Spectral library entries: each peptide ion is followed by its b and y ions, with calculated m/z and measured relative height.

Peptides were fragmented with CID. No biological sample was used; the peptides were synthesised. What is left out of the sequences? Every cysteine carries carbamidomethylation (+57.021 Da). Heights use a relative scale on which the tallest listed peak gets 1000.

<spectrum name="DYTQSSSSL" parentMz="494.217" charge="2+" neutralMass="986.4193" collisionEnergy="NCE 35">
<x>219.1339 279.0975 306.1660 380.1452 393.1980 480.2300 508.2038 595.2358 608.2886 682.2679 709.3363 769.2999 856.3319 872.3996</x>
<h>244 237 376 632 507 1000 400 503 214 373 188 197 398 13</h>
<ann>"y2" "b2" "y3" "b3" "y4" "y5" "b4" "b5" "y6" "b6" "y7" "b7" "b8" "y8"</ann>
</spectrum>

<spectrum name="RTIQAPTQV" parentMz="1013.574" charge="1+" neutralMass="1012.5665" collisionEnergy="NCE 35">
<x>347.1925 371.2401 444.2453 499.2987 515.2824 570.3358 643.3409 667.3886 756.4250 768.4363 896.4948</x>
<h>8 152 472 296 244 460 17 16 49 289 1000</h>
<ann>"y3" "b3" "y4" "b4" "y5" "b5" "y6" "b6" "y7" "b7" "b8"</ann>
</spectrum>

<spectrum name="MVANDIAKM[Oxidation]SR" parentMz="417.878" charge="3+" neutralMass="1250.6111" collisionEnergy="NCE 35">
<x>175.1190 205.0968 231.1162 262.1510 269.1443 302.1533 304.6629 361.2049 409.1864 418.7184 475.7398 511.2584 531.2231 537.2814 539.2570 560.7926 608.3185 644.3073 715.3444 721.4025 836.4294 843.4393</x>
<h>3 2 110 2 8 4 3 30 17 1 27 1000 6 4 1 635 5 1 1 2 1 1</h>
<ann>"y1" "y3(2+)" "b2" "y2" "y4(2+)" "b3" "y5(2+)" "y6(2+)" "y3" "y7(2+)" "y8(2+)" "y9(2+)" "b5" "y4" "b10(2+)" "y10(2+)" "y5" "b6" "b7" "y6" "y7" "b8"</ann>
</spectrum>

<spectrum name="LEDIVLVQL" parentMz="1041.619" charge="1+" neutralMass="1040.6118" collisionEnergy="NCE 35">
<x>358.1609 359.2289 471.2449 472.3130 570.3134 571.3813 683.3974 684.4655 782.4658 799.4924 910.5244 928.5350</x>
<h>46 4 66 73 125 50 424 33 1000 8 817 72</h>
<ann>"b3" "y3" "b4" "y4" "b5" "y5" "b6" "y6" "b7" "y7" "b8" "y8"</ann>
</spectrum>

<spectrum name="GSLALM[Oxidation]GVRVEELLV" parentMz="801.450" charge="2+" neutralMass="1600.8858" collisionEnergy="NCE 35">
<x>231.1703 258.1448 329.1819 344.2544 429.2582 442.2660 451.2498 473.2970 478.7924 500.7841 507.3031 565.3054 589.3014 602.3396 629.8267 637.3629 646.3229 672.8814 686.3687 701.4080 729.4235 742.9107 745.3913 772.9395 857.5091 901.4924 956.5775 1000.5608 1013.5990 1129.6034 1160.6344 1258.6460 1273.7184 1344.7555 1371.7301 1484.8141</x>
<h>4 2 1 7 1 4 3 12 2 4 1 16 6 7 306 16 3 121 1000 16 53 871 49 17 42 30 5 32 8 46 5 54 3 1 61 1</h>
<ann>"y2" "b3" "b4" "y3" "y7(2+)" "b5" "b9(2+)" "y4" "y8(2+)" "b10(2+)" "y9(2+)" "b11(2+)" "b6" "y5" "b12(2+)" "y11(2+)" "b7" "y12(2+)" "b13(2+)" "y6" "y13(2+)" "b14(2+)" "b8" "y14(2+)" "y7" "b9" "y8" "b10" "y9" "b11" "y10" "b12" "y11" "y12" "b13" "b14"</ann>
</spectrum>

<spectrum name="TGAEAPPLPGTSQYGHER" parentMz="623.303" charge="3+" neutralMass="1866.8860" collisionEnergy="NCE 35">
<x>175.1190 221.1139 230.1135 249.6246 304.1616 331.1562 359.1561 395.1855 430.1932 438.7016 441.2205 489.2254 498.2419 517.7361 527.2460 566.2625 661.3052 671.3309 719.8573 737.3828 755.3759 782.8732 789.3638 819.8972 834.4356 847.3945 855.4157 876.3959 883.9265 891.4570 977.4435 992.5048 1034.4650 1079.5367 1131.5178 1207.5953 1244.6018 1341.6545 1438.7074</x>
<h>1 1 15 1 1 3 24 2 72 1 1 1 2 1 5 12 2 25 1000 4 256 1 1 125 1 1 43 1 9 1 1 1 1 1 6 1 1 1 1</h>
<ann>"y1" "y3(2+)" "b3" "y4(2+)" "y2" "y5(2+)" "b4" "y6(2+)" "b5" "y7(2+)" "y3" "y8(2+)" "y4" "y9(2+)" "b6" "y10(2+)" "y5" "y12(2+)" "y13(2+)" "b8" "y14(2+)" "b16(2+)" "y6" "y15(2+)" "b9" "b17(2+)" "y16(2+)" "y7" "y17(2+)" "b10" "y8" "b11" "y9" "b12" "y10" "b13" "y11" "y12" "y13"</ann>
</spectrum>

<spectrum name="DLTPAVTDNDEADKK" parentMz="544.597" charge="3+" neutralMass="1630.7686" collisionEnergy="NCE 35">
<x>229.1183 231.1396 275.2078 295.6609 330.1660 353.1743 390.2347 410.1958 427.2187 461.2718 498.2558 518.2331 567.7673 590.3144 597.3243 603.2858 651.8123 698.3719 702.3361 705.3414 743.3388 758.8781 813.3989 819.3843 927.4418 934.4113 1035.4589 1042.4688 1302.6172</x>
<h>122 4 41 12 162 2 3 38 3 9 8 19 28 9 3 56 1000 2 987 8 6 2 14 3 1 1 1 1 1</h>
<ann>"b2" "y4(2+)" "y2" "y5(2+)" "b3" "y6(2+)" "y3" "y7(2+)" "b4" "y4" "b5" "y9(2+)" "y10(2+)" "y5" "b6" "y11(2+)" "y12(2+)" "b7" "y13(2+)" "y6" "b14(2+)" "y14(2+)" "b8" "y7" "b9" "y8" "y9" "b10" "y12"</ann>
</spectrum>

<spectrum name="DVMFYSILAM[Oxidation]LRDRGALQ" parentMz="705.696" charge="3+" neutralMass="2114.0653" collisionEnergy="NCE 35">
<x>215.1026 260.1605 330.1772 331.1976 346.1431 388.2191 408.2278 493.2115 538.2875 544.3202 573.8060 630.3481 656.2748 659.3471 686.8901 728.8700 730.4061 743.3069 786.3835 811.9378 815.4482 856.3909 864.4340 885.4720 892.9448 928.4633 928.5323 950.9922 969.4750 985.0053 1040.5121 1075.5677 1146.6049 1187.5475 1259.6888 1300.6316</x>
<h>19 21 3 3 34 6 14 35 50 19 78 97 122 21 188 8 139 17 19 366 9 25 34 436 11 91 91 1000 20 210 9 1 4 2 1 2</h>
<ann>"b2" "y2" "y6(2+)" "y3" "b3" "y4" "y7(2+)" "b4" "y9(2+)" "y5" "y10(2+)" "y11(2+)" "b5" "y6" "y12(2+)" "b12(2+)" "y13(2+)" "b6" "b13(2+)" "y14(2+)" "y7" "b7" "b14(2+)" "y15(2+)" "b15(2+)" "b16(2+)" "y8" "y16(2+)" "b8" "b17(2+)" "b9" "y9" "y10" "b10" "y11" "b11"</ann>
</spectrum>

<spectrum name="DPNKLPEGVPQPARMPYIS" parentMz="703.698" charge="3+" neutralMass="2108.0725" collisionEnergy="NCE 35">
<x>213.0870 219.1339 228.1161 327.1299 333.1845 382.1973 419.2180 426.2165 455.2249 467.7444 475.7507 479.2500 524.2771 531.7737 568.3090 580.3000 588.3064 610.2905 636.8328 658.3450 665.3617 672.3513 722.8663 750.4019 766.3916 771.3927 794.4043 815.9221 827.9347 837.4287 851.4258 864.4485 891.9822 934.4815 945.9802 949.0037 950.4942 997.5300 1002.5222 1047.5470 1062.5400 1159.5929 1175.6055 1258.6613 1315.6827</x>
<h>1 7 1 4 3 6 9 2 33 66 125 47 22 9 46 1000 165 26 22 65 62 52 6 59 24 117 27 188 74 23 27 24 16 266 502 40 802 4 135 2 16 82 26 1 1</h>
<ann>"b2" "y2" "b4(2+)" "b3" "b6(2+)" "y3" "y7(2+)" "b8(2+)" "b4" "y8(2+)" "b9(2+)" "y4" "b10(2+)" "y9(2+)" "b5" "y10(2+)" "b11(2+)" "y5" "b12(2+)" "y12(2+)" "b6" "b13(2+)" "y13(2+)" "b14(2+)" "y6" "y14(2+)" "b7" "b15(2+)" "y15(2+)" "y7" "b8" "b16(2+)" "y16(2+)" "y8" "b17(2+)" "y17(2+)" "b9" "y18(2+)" "b18(2+)" "b10" "y9" "y10" "b11" "y11" "y12"</ann>
</spectrum>

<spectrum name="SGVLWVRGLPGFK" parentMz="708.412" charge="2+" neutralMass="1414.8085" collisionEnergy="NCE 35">
<x>244.1292 294.1812 351.2027 357.2133 428.2454 437.2689 448.2554 484.7874 530.3085 533.3138 543.2925 561.3395 586.8506 618.3610 635.3588 636.3848 642.3610 664.8955 774.4621 798.4621 855.4835 873.5305 968.5676 1059.6099 1065.6204 1122.6418 1172.6938 1269.7102 1271.7623 1328.7838</x>
<h>41 54 38 24 4 4 617 9 103 23 43 22 214 85 36 61 40 42 95 88 41 156 1000 217 19 93 76 156 10 1</h>
<ann>"b3" "y2" "y3" "b4" "b8(2+)" "y8(2+)" "y4" "b9(2+)" "y9(2+)" "b10(2+)" "b5" "y5" "y10(2+)" "y6" "b12(2+)" "y11(2+)" "b6" "y12(2+)" "y7" "b7" "b8" "y8" "b9" "y9" "b10" "b11" "y10" "b12" "y11" "y12"</ann>
</spectrum>

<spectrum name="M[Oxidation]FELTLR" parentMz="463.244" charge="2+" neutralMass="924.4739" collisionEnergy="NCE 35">
<x>175.1190 288.2030 295.1111 316.1923 389.2507 424.1537 502.3347 537.2377 631.3774 638.2854 751.3695 778.4457</x>
<h>104 154 413 10 500 436 724 149 1000 61 32 147</h>
<ann>"y1" "y2" "b2" "y5(2+)" "y3" "b3" "y4" "b4" "y5" "b5" "b6" "y6"</ann>
</spectrum>

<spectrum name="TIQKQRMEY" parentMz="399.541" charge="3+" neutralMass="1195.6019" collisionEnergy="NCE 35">
<x>182.0812 215.1390 236.1499 299.6363 311.1237 343.1976 363.6656 378.2298 427.7131 442.1642 443.7500 471.2926 491.7424 508.2713 548.2844 598.2654 599.3511 726.3239 755.4523 854.4189 982.4775</x>
<h>56 112 1 1 2 8 2 20 22 3 18 1 1000 178 96 4 2 5 1 1 1</h>
<ann>"y1" "b2" "b4(2+)" "y4(2+)" "y2" "b3" "y5(2+)" "b6(2+)" "y6(2+)" "y3" "b7(2+)" "b4" "y7(2+)" "b8(2+)" "y8(2+)" "y4" "b5" "y5" "b6" "y6" "y7"</ann>
</spectrum>

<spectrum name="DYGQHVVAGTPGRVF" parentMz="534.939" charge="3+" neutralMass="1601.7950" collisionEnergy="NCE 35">
<x>166.0863 211.1315 265.1547 279.0975 288.1686 301.1219 336.1190 338.6925 367.2032 400.1903 402.7218 421.2558 452.2560 464.1776 464.2196 478.2773 501.7902 514.7434 563.2698 570.3196 575.3300 591.7805 601.2365 634.3489 662.8597 669.8311 676.3777 700.3049 719.3653 733.3992 744.3913 799.3734 804.4363 870.4105 903.5047 927.4319 1028.4796 1182.5538</x>
<h>90 12 22 140 574 36 51 51 25 199 63 88 194 136 136 298 75 914 37 27 1000 52 62 28 158 35 67 167 311 69 35 135 67 111 48 33 139 1</h>
<ann>"y1" "y3(2+)" "y2" "b2" "y5(2+)" "b5(2+)" "b3" "y6(2+)" "y7(2+)" "b7(2+)" "y8(2+)" "y3" "y9(2+)" "b4" "b9(2+)" "y4" "y10(2+)" "b10(2+)" "b11(2+)" "y11(2+)" "y5" "b12(2+)" "b5" "y12(2+)" "y13(2+)" "b13(2+)" "y6" "b6" "b14(2+)" "y7" "y14(2+)" "b7" "y8" "b8" "y9" "b9" "b10" "b12"</ann>
</spectrum>